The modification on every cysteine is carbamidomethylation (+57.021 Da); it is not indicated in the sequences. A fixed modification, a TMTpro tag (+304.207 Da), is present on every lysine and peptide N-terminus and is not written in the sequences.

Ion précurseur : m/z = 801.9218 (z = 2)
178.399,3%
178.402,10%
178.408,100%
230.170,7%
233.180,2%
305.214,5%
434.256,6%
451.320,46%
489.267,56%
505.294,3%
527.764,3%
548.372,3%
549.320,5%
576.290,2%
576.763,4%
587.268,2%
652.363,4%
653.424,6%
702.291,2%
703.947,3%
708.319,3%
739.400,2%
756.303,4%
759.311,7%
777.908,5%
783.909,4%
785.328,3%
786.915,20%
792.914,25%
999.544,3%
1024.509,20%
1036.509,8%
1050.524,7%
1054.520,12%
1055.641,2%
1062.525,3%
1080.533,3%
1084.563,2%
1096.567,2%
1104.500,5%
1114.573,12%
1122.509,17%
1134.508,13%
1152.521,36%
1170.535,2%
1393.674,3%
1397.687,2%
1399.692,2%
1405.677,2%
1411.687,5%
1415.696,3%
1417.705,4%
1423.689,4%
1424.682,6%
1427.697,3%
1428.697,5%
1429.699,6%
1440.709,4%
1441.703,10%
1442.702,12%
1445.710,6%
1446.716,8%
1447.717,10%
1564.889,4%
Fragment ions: 451.320: y1+ +K, 434.256: b1+ +E, 505.294: b2+ +A, 652.363: b3+ +F, 739.400: b4+ +S, 999.544: b6+ +LF, 1152.521: b7+ +D(ca), 587.268: y2-NH3+, 1080.533: y6-H2O+, 576.290: y7-H2O++, 1134.508: b7-H2O+, 792.914: parent-H2O++, 305.214: cleaved tag
Peptide: EAFSLFDK + a calcium ion in place of two protons (+37.947 Da) (site open) 90%
Neutral mass: 1601.829 Da

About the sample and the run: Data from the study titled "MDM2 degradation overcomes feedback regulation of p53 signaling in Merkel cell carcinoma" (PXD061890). Sampled organism(s): Homo sapiens. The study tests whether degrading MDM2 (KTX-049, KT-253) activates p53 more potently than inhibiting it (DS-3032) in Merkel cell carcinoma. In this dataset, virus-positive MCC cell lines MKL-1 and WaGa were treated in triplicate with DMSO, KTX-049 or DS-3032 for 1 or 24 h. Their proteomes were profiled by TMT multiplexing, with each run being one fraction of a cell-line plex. Cells lysed in 8 M urea/EPPS, reduced (TCEP), alkylated (iodoacetamide), methanol-chloroform precipitated, trypsin digested, TMT labelled and fractionated; analysed on Orbitrap Fusion Lumos. Digestion was done with trypsin. Fragmentation: HCD; instrument: Orbitrap Fusion Lumos.